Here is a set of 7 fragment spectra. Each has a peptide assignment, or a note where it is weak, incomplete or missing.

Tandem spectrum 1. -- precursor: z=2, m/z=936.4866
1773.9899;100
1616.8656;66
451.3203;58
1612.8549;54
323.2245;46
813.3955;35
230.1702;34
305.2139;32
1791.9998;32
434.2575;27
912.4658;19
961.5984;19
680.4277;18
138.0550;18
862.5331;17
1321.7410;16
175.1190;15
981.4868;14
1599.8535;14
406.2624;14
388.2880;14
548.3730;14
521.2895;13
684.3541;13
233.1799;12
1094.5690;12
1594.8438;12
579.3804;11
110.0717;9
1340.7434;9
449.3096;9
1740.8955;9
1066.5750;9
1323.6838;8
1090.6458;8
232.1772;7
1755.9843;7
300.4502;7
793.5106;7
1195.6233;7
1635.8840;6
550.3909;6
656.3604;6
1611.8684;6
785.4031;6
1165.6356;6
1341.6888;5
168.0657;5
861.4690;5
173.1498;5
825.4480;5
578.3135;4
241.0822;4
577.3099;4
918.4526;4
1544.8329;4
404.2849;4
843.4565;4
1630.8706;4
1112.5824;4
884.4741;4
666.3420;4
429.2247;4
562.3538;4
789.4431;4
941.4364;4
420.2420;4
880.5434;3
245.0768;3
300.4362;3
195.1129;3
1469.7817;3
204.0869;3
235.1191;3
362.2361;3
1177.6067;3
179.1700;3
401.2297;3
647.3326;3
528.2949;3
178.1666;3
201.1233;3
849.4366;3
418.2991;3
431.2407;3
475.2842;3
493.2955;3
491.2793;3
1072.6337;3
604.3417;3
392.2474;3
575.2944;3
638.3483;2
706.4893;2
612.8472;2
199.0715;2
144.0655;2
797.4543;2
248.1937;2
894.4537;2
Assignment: [TMTpro]-ESYEVS[Phospho]LTQK[TMTpro] (99%)
Fragment assignments: 451.32 y1, 579.38 y2, 680.43 y3, 793.51 y4, 434.26 b1, 521.29 b2, 684.35 b3, 813.40 b4, 912.47 b5, 562.35 y2-NH3, 862.53 y5-H3PO4, 961.60 y6-H3PO4, 1090.65 y7-H3PO4, 1340.74 y9-H3PO4, 666.34 b3-H2O, 894.45 b5-H2O, 981.49 b6-H3PO4, 1094.57 b7-H3PO4, 1195.62 b8-H3PO4, 1323.68 b9-H3PO4, 406.26 a1, 493.30 a2, 656.36 a3, 785.40 a4, 884.47 a5, 305.21 whole tag

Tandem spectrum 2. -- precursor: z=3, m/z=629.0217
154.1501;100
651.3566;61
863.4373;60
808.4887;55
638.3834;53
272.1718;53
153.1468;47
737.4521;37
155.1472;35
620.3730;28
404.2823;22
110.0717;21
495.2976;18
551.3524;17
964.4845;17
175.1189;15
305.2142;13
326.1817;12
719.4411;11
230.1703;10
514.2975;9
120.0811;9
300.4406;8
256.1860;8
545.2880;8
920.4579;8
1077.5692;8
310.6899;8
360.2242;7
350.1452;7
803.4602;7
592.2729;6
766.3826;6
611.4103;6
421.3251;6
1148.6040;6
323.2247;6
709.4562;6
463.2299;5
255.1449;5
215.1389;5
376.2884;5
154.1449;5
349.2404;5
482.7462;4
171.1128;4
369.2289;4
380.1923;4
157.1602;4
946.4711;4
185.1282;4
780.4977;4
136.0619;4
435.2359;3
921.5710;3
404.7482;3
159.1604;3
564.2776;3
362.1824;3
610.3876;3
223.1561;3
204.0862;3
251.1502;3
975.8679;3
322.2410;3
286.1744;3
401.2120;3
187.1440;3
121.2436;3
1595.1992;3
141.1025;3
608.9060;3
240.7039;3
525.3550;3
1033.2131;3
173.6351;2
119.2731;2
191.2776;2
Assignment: [TMTpro]-VFSVAITPDHLEPR (99%)
Fragment assignments: 175.12 y1, 272.17 y2, 401.21 y3, 514.30 y4, 651.36 y5, 326.18 y5++, 766.38 y6, 863.44 y7, 964.48 y8, 482.75 y8++, 1077.57 y9, 1148.60 y10, 404.28 b1, 551.35 b2, 638.38 b3, 737.45 b4, 808.49 b5, 921.57 b6, 255.14 y2-NH3, 946.47 y8-H2O, 620.37 b3-H2O, 719.44 b4-H2O, 376.29 a1, 610.39 a3, 709.46 a4, 780.50 a5, 171.11 internal VA, 185.13 internal AI, 187.14 internal IT-CO, 215.14 internal IT, 223.16 internal HL-CO, 251.15 internal HL, 286.17 internal AIT, 350.15 internal PDH, 362.18 internal HLE-H2O, 380.19 internal HLE, 463.23 internal PDHL, 592.27 internal PDHLE, 110.07 Imm-H, 120.08 Imm-F, 305.21 whole tag

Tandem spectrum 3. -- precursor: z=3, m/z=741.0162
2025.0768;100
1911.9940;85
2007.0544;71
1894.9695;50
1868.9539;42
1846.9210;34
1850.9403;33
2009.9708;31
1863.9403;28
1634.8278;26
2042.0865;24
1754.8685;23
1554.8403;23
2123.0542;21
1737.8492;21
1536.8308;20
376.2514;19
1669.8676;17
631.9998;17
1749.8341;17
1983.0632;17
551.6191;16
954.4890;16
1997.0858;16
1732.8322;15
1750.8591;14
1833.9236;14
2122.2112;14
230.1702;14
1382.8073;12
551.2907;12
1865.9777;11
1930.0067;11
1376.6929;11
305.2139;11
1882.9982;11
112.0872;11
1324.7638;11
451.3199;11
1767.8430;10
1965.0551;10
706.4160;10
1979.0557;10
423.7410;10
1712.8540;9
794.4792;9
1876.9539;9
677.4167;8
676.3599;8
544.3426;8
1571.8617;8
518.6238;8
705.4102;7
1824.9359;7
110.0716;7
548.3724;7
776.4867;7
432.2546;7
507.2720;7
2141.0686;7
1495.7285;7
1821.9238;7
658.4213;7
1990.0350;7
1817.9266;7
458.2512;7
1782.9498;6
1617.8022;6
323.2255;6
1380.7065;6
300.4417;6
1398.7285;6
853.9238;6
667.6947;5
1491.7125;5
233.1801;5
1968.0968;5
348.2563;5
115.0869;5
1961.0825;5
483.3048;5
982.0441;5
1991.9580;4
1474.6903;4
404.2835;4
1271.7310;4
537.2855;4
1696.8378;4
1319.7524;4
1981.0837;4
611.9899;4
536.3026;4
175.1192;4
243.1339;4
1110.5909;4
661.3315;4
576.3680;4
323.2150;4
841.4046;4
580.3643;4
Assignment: [TMTpro]-ASSRAS[Phospho]S[Phospho]RPRPDDLEI (70%); [TMTpro]-AS[Phospho]SRASS[Phospho]RPRPDDLEI (10%); [TMTpro]-ASS[Phospho]RASS[Phospho]RPRPDDLEI (5%)
The peaks do not settle the modification site.
Fragment assignments for the leading candidate: 954.49 y8, 1110.59 y9, 376.25 b1, 706.42 b4, 243.13 y2-H2O, 423.74 b6-H3PO4++, 1634.83 b12-H3PO4, 1749.83 b13-H3PO4, 1991.96 b15-H3PO4, 348.26 a1, 112.09 Imm-R-NH3, 305.21 whole tag

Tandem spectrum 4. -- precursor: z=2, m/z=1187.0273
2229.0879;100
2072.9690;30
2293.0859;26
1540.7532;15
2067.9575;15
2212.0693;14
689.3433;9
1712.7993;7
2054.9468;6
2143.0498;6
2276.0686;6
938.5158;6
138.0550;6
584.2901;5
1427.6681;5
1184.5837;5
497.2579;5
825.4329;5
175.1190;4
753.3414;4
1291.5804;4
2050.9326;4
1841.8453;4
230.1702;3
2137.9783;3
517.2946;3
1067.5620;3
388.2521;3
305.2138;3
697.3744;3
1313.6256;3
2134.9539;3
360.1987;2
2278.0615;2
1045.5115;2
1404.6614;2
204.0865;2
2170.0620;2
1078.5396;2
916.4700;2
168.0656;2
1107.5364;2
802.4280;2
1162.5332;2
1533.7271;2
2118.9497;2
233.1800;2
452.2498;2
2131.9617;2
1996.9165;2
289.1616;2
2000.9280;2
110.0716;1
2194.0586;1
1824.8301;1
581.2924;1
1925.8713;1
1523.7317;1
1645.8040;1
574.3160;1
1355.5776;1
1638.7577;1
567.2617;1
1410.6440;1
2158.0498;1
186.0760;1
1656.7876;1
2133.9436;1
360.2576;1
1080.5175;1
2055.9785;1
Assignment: [TMTpro]-M[Oxidation]EGDLNEMEIQLGHS[Phospho]NR (90%)
Fragment assignments: 175.12 y1, 289.16 y2, 567.26 y9++, 452.25 b1, 581.29 b2, 753.34 b4, 517.29 b2-CH4SO, 574.32 b3-CH4SO, 689.34 b4-CH4SO, 802.43 b5-CH4SO, 916.47 b6-CH4SO, 1045.51 b7-CH4SO, 2134.95 b16-CH4SO, 110.07 Imm-H, 305.21 whole tag

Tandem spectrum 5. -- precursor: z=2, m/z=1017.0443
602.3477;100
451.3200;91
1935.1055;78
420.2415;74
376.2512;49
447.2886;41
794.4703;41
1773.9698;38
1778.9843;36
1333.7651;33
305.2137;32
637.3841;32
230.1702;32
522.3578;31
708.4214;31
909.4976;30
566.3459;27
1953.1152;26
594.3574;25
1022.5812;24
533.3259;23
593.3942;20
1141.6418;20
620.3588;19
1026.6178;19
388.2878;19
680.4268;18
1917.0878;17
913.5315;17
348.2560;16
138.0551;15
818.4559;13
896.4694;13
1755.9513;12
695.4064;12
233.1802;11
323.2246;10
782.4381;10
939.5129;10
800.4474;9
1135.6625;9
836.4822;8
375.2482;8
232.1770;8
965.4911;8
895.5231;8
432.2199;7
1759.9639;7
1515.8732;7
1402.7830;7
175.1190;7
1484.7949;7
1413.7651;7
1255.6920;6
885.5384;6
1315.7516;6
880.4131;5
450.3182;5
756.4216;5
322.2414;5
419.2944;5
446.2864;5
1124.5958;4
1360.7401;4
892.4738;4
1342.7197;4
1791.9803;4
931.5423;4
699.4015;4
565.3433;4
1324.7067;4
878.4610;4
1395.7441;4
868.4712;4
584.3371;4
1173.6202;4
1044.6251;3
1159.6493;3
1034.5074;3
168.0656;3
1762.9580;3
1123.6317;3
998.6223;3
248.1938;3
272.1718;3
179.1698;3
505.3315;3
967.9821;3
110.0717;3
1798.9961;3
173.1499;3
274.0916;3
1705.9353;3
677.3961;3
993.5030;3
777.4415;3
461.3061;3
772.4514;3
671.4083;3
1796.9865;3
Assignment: [TMTpro]-DLS[Phospho]PTLIDNSAAK[TMTpro] (98%)
Fragment assignments: 451.32 y1, 522.36 y2, 593.39 y3, 680.43 y4, 794.47 y5, 909.50 y6, 1022.58 y7, 1135.66 y8, 1333.77 y10, 420.24 b1, 533.33 b2, 1124.60 b7, 777.44 y5-NH3, 892.47 y6-NH3, 1315.75 y10-H2O, 1402.78 y11-H3PO4, 1515.87 y12-H3PO4, 602.35 b3-H3PO4, 699.40 b4-H3PO4, 800.45 b5-H3PO4, 880.41 b5-H2O, 913.53 b6-H3PO4, 993.50 b6-H2O, 1026.62 b7-H3PO4, 1141.64 b8-H3PO4, 1255.69 b9-H3PO4, 1342.72 b10-H3PO4, 1413.77 b11-H3PO4, 1484.79 b12-H3PO4, 505.33 a2, 305.21 whole tag

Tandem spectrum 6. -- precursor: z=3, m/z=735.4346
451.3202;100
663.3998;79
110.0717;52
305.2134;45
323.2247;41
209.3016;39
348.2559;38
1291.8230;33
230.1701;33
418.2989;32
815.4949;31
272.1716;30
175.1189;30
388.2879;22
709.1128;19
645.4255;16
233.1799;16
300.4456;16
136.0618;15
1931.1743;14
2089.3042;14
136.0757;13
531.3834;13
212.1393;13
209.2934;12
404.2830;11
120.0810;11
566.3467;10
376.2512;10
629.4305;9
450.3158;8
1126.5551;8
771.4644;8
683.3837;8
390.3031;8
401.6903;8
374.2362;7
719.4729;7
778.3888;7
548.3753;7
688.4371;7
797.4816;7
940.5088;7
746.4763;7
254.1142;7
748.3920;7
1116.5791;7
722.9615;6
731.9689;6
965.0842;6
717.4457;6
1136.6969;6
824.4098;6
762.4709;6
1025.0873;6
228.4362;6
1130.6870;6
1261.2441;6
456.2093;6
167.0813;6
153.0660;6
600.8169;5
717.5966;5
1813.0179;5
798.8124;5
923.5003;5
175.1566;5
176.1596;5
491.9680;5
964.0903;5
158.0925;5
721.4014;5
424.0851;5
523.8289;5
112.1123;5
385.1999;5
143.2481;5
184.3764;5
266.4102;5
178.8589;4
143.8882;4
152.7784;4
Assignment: [TMTpro]-LLNTS[Phospho]PK[TMTpro]VPDK[TMTpro] (98%)
Fragment assignments: 451.32 y1, 566.35 y2, 663.40 y3, 762.47 y4, 1291.82 y6, 418.30 b1, 531.38 b2, 645.43 b3, 746.48 b4, 721.40 y7-NH3++, 815.49 b5-H3PO4, 390.30 a1, 629.43 internal PK[TMTpro]V, 305.21 whole tag

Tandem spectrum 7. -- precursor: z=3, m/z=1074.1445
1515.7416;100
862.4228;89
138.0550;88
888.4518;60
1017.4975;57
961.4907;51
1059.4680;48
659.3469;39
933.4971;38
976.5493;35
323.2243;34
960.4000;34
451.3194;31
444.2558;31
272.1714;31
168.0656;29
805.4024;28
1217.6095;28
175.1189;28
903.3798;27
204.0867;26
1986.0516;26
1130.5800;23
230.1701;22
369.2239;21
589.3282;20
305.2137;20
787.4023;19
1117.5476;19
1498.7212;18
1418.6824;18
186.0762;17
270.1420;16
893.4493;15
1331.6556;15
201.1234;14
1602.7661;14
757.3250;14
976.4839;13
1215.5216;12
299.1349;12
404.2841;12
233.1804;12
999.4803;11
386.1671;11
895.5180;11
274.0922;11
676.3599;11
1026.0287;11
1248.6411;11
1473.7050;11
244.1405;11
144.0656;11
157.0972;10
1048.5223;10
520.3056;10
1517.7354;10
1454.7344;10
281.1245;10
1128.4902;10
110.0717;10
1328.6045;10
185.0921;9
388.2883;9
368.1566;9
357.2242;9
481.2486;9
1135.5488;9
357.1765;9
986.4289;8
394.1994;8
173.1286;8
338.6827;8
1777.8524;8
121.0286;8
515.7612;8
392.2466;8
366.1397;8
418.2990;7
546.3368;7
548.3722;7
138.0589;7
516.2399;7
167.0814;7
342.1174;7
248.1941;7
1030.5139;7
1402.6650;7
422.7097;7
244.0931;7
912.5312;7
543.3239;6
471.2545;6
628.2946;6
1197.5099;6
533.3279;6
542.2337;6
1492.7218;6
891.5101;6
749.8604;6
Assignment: [TMTpro]-SQS[Phospho]SEGVSSLSSSPSNSLETQSQSLS[Phospho]R (80%); [TMTpro]-SQSS[Phospho]EGVSSLSSSPSNSLETQSQSLS[Phospho]R (20%)
The peaks do not settle the modification site.
Fragment assignments for the leading candidate: 175.12 y1, 342.12 y2, 542.23 y4, 757.33 y6, 986.43 y8, 392.25 b1, 520.31 b2, 903.38 b5, 960.40 b6, 1059.47 b7, 244.14 y2-H3PO4, 357.22 y3-H3PO4, 444.26 y4-H3PO4, 659.35 y6-H3PO4, 787.40 y7-H3PO4, 888.45 y8-H3PO4, 1017.50 y9-H3PO4, 1130.58 y10-H3PO4, 1217.61 y11-H3PO4, 1331.66 y12-H3PO4, 1418.68 y13-H3PO4, 1515.74 y14-H3PO4, 1602.77 y15-H3PO4, 589.33 b3-H3PO4, 676.36 b4-H3PO4, 805.40 b5-H3PO4, 862.42 b6-H3PO4, 961.49 b7-H3PO4, 1048.52 b8-H3PO4, 1128.49 b8-H2O, 1135.55 b9-H3PO4, 1215.52 b9-H2O, 1248.64 b10-H3PO4, 1328.60 b10-H2O, 157.10 internal GV, 167.08 internal SP-H2O, 173.13 internal SL-CO, 185.09 internal SP, 201.12 internal SL, 281.12 internal PSN-H2O, 299.13 internal PSN, 386.17 internal SPSN, 628.29 internal PSNSLE, 305.21 whole tag

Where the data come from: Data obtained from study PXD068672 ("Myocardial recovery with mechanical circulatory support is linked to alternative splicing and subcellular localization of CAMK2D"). The sample originates from Homo sapiens. The study looks for molecular signatures of myocardial recovery after left ventricular assist device (LVAD) support in heart failure. Paired pre- and post-LVAD left ventricular samples from responders and non-responders, plus non-failing control hearts, were profiled by TMTpro quantitative proteomics and phosphoproteomics. Digestion protease: trypsin. The mass spectrometer was Q Exactive HF-X. The peak lists were processed by MaxQuant, which moves fragments of known charge to their 1+ m/z.